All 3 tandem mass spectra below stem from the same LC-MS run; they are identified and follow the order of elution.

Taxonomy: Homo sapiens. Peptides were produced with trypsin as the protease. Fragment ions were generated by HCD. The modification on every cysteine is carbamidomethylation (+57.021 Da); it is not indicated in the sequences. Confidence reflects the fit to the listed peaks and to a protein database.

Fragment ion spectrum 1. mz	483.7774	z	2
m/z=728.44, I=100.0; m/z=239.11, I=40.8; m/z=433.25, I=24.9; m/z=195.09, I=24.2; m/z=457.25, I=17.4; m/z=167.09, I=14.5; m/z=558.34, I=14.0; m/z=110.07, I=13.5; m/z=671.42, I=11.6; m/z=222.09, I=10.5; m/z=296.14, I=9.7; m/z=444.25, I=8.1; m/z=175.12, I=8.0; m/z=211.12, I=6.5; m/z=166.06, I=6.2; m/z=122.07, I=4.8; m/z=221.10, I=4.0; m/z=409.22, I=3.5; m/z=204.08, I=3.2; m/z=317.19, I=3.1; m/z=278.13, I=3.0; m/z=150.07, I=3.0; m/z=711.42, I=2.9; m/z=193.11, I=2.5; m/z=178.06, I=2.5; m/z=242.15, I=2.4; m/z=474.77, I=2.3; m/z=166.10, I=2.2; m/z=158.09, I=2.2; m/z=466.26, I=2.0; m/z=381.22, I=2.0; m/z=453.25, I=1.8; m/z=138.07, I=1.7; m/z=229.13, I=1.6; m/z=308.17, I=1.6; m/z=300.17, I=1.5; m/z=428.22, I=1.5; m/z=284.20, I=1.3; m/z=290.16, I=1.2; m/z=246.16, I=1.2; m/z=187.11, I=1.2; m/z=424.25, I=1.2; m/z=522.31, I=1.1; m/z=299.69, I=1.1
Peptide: THGLLQAAR [99%]
Ion assignments:
- immonium H, 110.07
- y1-NH3, 158.09
- internal HG-CO, 167.09
- y1, 175.12
- internal HG, 195.09
- a2, 211.12
- b2-H2O, 221.10
- y2-NH3, 229.13
- b2, 239.11
- internal LQ, 242.15
- y2, 246.16
- b3-H2O, 278.13
- internal GLL, 284.20
- b3, 296.14
- y3-NH3, 300.17
- internal HGL, 308.17
- y3, 317.19
- a4, 381.22
- b4, 409.22
- y4-NH3, 428.22
- y8(2+), 433.25
- parent-H2O(2+), 474.77
- b5, 522.31
- y5, 558.34
- y6, 671.42
- y7-NH3, 711.42
- y7, 728.44

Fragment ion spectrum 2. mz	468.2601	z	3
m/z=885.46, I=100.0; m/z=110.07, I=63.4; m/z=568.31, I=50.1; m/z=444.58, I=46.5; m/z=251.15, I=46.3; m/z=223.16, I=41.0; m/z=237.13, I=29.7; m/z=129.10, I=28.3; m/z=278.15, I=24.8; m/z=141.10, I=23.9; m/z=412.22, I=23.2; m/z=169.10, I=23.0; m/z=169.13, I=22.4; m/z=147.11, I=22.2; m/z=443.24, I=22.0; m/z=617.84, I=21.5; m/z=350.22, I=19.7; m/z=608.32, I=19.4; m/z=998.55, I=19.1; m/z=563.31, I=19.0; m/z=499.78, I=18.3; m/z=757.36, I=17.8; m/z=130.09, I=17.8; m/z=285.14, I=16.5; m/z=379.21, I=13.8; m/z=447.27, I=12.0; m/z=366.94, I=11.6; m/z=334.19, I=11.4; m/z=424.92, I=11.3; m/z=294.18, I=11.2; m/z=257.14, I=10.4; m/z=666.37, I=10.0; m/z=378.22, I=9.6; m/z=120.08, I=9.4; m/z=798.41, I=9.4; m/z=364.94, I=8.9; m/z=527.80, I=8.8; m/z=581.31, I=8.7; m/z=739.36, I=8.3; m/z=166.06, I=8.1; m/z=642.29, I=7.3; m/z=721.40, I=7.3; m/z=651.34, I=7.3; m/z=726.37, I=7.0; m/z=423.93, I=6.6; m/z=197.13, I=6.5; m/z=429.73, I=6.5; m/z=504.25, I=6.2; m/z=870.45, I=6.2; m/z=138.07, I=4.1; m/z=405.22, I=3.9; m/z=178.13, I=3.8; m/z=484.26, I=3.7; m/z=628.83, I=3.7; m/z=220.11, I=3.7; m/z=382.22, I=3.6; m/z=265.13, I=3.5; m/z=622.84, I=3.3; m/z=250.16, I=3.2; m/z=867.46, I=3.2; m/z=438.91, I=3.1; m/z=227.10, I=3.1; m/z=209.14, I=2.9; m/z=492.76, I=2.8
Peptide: APVHLPQRPEMK [99%]
Ion assignments:
- immonium H, 110.07
- y1-H2O, 129.10
- y1-NH3, 130.09
- a2, 141.10
- y1, 147.11
- b2, 169.10
- internal PV-CO, 169.13
- internal PV, 197.13
- internal VH-CO, 209.14
- internal HL-CO, 223.16
- internal PE, 227.10
- internal VH, 237.13
- b3-H2O, 250.16
- internal HL, 251.15
- y2, 278.15
- internal PVH, 334.19
- internal VHL, 350.22
- y9(3+), 379.21
- internal PQR, 382.22
- b4, 405.22
- y7(2+), 443.24
- y11(3+), 444.58
- internal PVHL, 447.27
- y8(2+), 499.78
- y4, 504.25
- b10(2+), 563.31
- y9(2+), 568.31
- internal PQRPE, 608.32
- y10(2+), 617.84
- b11(2+), 628.83
- y11(2+), 666.37
- internal PQRPEM, 739.36
- y7-H2O, 867.46
- y7, 885.46
- y8, 998.55

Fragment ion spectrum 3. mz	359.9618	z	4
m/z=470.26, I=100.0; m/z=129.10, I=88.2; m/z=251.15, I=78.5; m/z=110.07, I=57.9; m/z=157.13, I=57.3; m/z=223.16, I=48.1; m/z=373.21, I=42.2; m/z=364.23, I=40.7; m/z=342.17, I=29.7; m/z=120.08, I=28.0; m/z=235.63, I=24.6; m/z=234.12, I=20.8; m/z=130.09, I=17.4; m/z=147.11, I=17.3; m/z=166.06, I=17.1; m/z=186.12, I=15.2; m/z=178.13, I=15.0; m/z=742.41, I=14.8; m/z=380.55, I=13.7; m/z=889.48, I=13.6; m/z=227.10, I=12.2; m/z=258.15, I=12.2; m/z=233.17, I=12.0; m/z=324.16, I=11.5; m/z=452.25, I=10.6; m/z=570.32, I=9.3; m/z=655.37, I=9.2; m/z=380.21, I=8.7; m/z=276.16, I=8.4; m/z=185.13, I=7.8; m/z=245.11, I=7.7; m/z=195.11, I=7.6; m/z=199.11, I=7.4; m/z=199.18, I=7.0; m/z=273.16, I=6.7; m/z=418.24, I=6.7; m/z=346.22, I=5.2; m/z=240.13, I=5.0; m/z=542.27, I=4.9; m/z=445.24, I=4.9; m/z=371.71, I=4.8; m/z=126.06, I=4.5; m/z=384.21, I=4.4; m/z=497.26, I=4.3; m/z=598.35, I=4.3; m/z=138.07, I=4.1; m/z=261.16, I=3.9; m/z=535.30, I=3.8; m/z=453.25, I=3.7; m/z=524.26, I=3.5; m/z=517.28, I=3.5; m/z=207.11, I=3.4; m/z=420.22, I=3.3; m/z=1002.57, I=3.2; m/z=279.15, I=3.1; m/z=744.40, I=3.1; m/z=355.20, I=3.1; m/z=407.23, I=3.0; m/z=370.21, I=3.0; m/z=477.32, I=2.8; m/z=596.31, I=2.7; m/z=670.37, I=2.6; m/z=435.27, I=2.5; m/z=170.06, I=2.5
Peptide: ALLHIFSGKPPEK [99%]
Ion assignments:
- immonium H, 110.07
- immonium F, 120.08
- y1-H2O, 129.10
- y1-NH3, 130.09
- y1, 147.11
- a2, 157.13
- b2, 185.13
- internal GK, 186.12
- internal PP, 195.11
- internal PE-CO, 199.11
- internal LH-CO, 223.16
- internal PE, 227.10
- internal IF-CO, 233.17
- y4(2+), 235.63
- internal LH, 251.15
- y2-H2O, 258.15
- internal IF, 261.16
- internal SGK, 273.16
- y2, 276.16
- internal PPE, 324.16
- y3-H2O, 355.20
- internal LLH, 364.23
- internal SGKP, 370.21
- y7(2+), 371.71
- y3, 373.21
- y10(3+), 380.55
- y11(3+), 418.24
- internal FSGK, 420.22
- b4, 435.27
- y8(2+), 445.24
- y4-H2O, 452.25
- y4, 470.26
- internal LLHI, 477.32
- y10(2+), 570.32
- y6, 655.37
- y7, 742.41
- y8, 889.48
- y9, 1002.57